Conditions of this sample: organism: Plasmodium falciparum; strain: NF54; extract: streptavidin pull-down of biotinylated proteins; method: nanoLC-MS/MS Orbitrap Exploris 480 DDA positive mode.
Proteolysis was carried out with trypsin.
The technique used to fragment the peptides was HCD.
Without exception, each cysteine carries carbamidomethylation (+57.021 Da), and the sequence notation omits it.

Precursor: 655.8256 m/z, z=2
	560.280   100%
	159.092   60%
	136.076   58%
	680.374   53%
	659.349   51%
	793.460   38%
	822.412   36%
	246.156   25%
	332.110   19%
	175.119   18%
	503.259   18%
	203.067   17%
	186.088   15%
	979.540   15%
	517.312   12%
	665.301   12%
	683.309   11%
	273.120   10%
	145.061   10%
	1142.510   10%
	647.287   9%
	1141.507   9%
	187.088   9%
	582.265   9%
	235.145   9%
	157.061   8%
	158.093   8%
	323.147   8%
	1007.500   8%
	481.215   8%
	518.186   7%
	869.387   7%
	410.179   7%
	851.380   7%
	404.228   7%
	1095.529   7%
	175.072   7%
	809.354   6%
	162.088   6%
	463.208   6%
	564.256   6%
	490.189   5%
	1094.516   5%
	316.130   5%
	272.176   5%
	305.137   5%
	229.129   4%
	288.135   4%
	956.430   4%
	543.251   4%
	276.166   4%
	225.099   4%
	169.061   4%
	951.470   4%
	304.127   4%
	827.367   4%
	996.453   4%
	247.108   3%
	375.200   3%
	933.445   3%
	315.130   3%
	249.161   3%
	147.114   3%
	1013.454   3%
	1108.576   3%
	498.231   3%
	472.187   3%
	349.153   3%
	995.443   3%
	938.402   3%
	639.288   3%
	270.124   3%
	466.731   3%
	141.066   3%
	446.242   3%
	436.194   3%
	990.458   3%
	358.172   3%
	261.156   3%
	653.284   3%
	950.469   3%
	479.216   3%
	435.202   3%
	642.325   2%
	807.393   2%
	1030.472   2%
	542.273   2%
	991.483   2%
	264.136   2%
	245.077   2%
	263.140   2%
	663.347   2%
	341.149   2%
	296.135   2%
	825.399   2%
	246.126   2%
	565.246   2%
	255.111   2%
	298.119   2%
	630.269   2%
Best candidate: SDEWIYLQTR (confidence 0.99)
Mods: none; Elemental formula: C59H87N15O19; Error: +4.9 ppm; Bond coverage: 8 of 9; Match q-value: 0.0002; Residues the ladder does not order: S1-D2
Peak labels: {"136.076": "Imm-Y", "158.093": "y1-NH3", "159.092": "Imm-W", "175.072": "a2", "175.119": "y1", "203.067": "b2", "276.166": "y2", "332.110": "b3", "404.228": "y3", "517.312": "y4", "518.186": "b4", "663.347": "y5-NH3", "680.374": "y5", "793.460": "y6", "979.540": "y7", "1108.576": "y8"}